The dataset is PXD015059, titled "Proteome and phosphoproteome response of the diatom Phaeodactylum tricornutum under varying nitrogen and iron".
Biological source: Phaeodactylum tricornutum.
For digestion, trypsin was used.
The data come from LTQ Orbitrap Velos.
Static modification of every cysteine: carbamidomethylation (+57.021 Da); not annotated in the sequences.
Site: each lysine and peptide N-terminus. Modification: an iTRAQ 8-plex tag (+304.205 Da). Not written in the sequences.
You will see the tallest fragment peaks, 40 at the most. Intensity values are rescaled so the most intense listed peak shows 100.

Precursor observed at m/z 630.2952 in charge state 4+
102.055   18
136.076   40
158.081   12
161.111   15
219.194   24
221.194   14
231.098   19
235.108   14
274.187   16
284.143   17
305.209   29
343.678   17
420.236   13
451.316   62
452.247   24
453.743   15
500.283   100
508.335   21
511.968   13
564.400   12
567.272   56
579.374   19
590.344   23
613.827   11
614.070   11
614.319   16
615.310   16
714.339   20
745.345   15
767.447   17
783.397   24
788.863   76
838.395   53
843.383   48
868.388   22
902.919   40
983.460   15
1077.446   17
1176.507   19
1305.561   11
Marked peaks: 102.055: immonium E, 274.187: y2, 343.678: y6^2, 452.247: b1, 500.283: y4, 567.272: b2, 615.310: y5, 714.339: b3, 745.345: y12^2, 783.397: y7, 788.863: y13^2, 838.395: y14^2, 843.383: b4, 868.388: b11^2, 902.919: y15^2
Likeliest peptide: M[+15.9949]DFEVSQDRFCPADPEVR (confidence 99%)
PTMs: oxidation on M1; Theoretical neutral mass: 2517.1571 Da; Cleavages seen: 11 of 17; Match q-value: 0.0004; Protein: Uncharacterized protein (PHATR_44192, B5Y5M8); Position in protein: 275-292; Order not shown by the fragments: Q7-C11, P15-E16, V17-R18